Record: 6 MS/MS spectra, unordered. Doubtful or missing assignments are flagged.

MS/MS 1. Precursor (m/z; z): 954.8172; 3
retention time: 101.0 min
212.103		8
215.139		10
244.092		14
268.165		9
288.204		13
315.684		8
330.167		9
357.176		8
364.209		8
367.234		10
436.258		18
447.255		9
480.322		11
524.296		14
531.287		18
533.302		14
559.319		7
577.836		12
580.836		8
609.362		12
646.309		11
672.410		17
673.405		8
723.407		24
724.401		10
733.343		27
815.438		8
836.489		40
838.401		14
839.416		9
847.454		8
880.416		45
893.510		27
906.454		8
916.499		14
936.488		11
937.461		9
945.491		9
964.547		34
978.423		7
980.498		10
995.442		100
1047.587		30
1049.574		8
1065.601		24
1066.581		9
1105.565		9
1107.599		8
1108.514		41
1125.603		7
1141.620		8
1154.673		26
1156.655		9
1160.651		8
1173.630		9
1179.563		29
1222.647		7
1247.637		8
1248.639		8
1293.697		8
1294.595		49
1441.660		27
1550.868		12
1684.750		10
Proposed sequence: [Carbamidomethyl]-IPVIENLGATLDQFDAIDFSDNEIR
Probability: 0.70
Not ruled out: something else, 0.30
Marked peaks:
215.139: internal-TL
244.092: internal-EN
268.165: b2+
288.204: y2+
330.167: internal-TLD
357.176: internal-IEN
367.234: b3+
480.322: b4+
531.287: y4+
609.362: b5+
646.309: y5+
723.407: b6+
733.343: y6+
836.489: b7+
880.416: y7+
893.510: b8+
964.547: b9+
978.423: y8-NH3+
995.442: y8+
1047.587: b10-H2O+
1065.601: b10+
1108.514: y9+
1160.651: b11-H2O+
1179.563: y10+
1293.697: b12+
1294.595: y11+
1441.660: y12+
1684.750: y14+

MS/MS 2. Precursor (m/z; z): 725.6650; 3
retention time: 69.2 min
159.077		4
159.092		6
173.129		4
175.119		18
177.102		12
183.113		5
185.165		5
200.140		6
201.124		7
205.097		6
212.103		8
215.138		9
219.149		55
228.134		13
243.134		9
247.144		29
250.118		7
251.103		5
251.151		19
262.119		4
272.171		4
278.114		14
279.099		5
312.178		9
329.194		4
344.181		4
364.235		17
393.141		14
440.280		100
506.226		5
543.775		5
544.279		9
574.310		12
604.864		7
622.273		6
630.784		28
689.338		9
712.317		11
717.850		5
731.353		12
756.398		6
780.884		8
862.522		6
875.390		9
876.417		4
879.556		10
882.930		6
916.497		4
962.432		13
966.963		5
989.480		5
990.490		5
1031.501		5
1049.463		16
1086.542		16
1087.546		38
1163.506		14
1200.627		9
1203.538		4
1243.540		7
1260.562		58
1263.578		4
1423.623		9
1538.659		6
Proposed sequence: FVINYDYPNSSE[Carbamidomethyl]DYVHR
Probability: 0.75
Not ruled out: something else, 0.25
Marked peaks:
175.119: y1+
200.140: internal-IN-CO
212.103: internal-PN
219.149: a2+
228.134: internal-IN
247.144: b2+
250.118: internal-NY-CO
251.103: internal-YD-CO
278.114: internal-NY
279.099: internal-YD
312.178: y2+
393.141: internal-NYD
506.226: internal-INYD
574.310: y4+
622.273: y10-NH3++
630.784: y10++
689.338: y5+
712.317: y11++
962.432: y7+
1049.463: y8+
1163.506: y9+
1243.540: y10-NH3+
1260.562: y10+
1423.623: y11+
1538.659: y12+

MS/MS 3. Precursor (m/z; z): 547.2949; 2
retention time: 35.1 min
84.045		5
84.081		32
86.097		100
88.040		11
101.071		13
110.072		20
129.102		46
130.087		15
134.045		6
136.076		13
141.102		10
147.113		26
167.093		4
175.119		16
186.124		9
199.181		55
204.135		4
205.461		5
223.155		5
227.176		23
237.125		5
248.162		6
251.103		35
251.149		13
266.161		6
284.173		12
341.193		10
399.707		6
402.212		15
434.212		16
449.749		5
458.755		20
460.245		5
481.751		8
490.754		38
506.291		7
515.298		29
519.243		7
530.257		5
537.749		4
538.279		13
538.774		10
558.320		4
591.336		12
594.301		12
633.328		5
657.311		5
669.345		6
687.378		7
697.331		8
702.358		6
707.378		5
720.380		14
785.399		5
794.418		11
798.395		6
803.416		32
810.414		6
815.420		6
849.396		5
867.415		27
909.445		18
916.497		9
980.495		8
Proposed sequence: ILM[Oxidation]EH[Carbamidomethyl]IHK
Probability: 0.75
Not ruled out: something else, 0.25
Marked peaks:
84.045: immonium E-H2O
84.081: immonium K-NH3
86.097: immonium L/I
110.072: immonium H
129.102: y1-H2O+
130.087: y1-NH3+
147.113: y1+
199.181: a2+
223.155: internal-IH-CO
227.176: b2+
251.149: internal-IH
266.161: y2-H2O+
284.173: y2+
402.212: y6-CH4SO++
434.212: y6++
458.755: y7-CH4SO++
481.751: y7-H2O++
490.754: y7++
515.298: prec-CH4SO++
591.336: y4+
669.345: a5+
697.331: b5+
720.380: y5+
803.416: y6-CH4SO+
810.414: b6+
849.396: y6-H2O+
867.415: y6+
916.497: y7-CH4SO+
980.495: y7+

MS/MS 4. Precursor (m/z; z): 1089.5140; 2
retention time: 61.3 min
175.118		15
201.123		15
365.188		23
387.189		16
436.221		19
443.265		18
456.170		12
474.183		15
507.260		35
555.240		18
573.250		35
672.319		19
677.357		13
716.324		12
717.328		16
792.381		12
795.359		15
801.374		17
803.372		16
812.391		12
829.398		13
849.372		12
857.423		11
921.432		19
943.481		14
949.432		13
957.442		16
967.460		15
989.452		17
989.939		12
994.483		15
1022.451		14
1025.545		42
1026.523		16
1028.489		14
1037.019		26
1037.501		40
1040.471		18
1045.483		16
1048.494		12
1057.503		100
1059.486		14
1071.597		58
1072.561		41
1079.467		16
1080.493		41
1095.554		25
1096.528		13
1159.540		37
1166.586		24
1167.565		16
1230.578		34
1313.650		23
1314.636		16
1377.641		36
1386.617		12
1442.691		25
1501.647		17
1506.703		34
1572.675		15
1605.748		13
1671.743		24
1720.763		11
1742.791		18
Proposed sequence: unassigned

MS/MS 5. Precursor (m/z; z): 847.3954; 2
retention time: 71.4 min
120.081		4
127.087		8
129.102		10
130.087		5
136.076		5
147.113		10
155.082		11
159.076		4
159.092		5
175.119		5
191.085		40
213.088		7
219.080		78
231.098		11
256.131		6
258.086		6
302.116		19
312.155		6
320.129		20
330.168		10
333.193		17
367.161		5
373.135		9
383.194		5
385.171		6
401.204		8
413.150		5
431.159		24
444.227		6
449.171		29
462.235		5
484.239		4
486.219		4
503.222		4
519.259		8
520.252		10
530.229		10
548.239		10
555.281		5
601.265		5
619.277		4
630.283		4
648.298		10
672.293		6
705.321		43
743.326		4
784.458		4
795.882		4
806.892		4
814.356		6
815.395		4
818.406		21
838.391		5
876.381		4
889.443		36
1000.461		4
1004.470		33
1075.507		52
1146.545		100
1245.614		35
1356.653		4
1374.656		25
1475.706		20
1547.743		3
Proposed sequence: M[Oxidation]ATEVAADALGE[Carbamidomethyl]EWK
Probability: 0.65
Not ruled out: M[Oxidation]ATEVAADALGEE[Carbamidomethyl]WK, 0.05; something else, 0.30
Positional isomers that this scan does not fully resolve.
Marked peaks under the best match:
129.102: y1-H2O+
130.087: y1-NH3+
147.113: y1+
155.082: b2-CH4SO+
159.092: immonium W
191.085: a2+
213.088: internal-TE-H2O
219.080: b2+
231.098: internal-TE
256.131: b3-CH4SO+
302.116: b3-H2O+
312.155: internal-TEV-H2O
320.129: b3+
330.168: internal-TEV
333.193: y2+
373.135: internal-GE[Carbamidomethyl]E
385.171: b4-CH4SO+
401.204: internal-ATEV
431.159: b4-H2O+
444.227: y3-H2O+
449.171: b4+
462.235: y3+
484.239: b5-CH4SO+
486.219: internal-LGE[Carbamidomethyl]E
530.229: b5-H2O+
548.239: b5+
555.281: b6-CH4SO+
601.265: b6-H2O+
619.277: b6+
630.283: y4-H2O+
648.298: y4+
705.321: y5+
815.395: prec-CH4SO++
818.406: y6+
838.391: prec-H2O++
876.381: b9+
889.443: y7+
1004.470: y8+
1075.507: y9+
1146.545: y10+
1245.614: y11+
1356.653: y12-H2O+
1374.656: y12+
1475.706: y13+

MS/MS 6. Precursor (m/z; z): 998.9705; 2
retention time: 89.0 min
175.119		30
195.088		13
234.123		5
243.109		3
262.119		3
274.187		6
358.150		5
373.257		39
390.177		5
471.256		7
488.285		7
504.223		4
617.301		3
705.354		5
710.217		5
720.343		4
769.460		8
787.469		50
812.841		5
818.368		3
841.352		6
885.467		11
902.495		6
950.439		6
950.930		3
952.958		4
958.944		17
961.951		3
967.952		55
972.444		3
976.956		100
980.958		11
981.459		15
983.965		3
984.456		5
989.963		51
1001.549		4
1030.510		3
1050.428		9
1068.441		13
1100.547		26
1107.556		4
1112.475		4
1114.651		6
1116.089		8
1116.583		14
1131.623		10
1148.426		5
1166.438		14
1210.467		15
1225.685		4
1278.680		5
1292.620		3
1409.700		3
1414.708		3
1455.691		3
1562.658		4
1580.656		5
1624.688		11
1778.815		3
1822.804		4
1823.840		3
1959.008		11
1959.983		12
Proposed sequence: unknown

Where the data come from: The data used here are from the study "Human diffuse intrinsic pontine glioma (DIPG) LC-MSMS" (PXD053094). Sample origin: Homo sapiens. The sample: material: anti-Flag immunoprecipitate from whole-cell lysate; extract: Flag affinity pull-down, SDS-PAGE gel bands. Proteolysis was carried out with trypsin. Fragmentation was carried out by HCD, with Q Exactive HF as the instrument.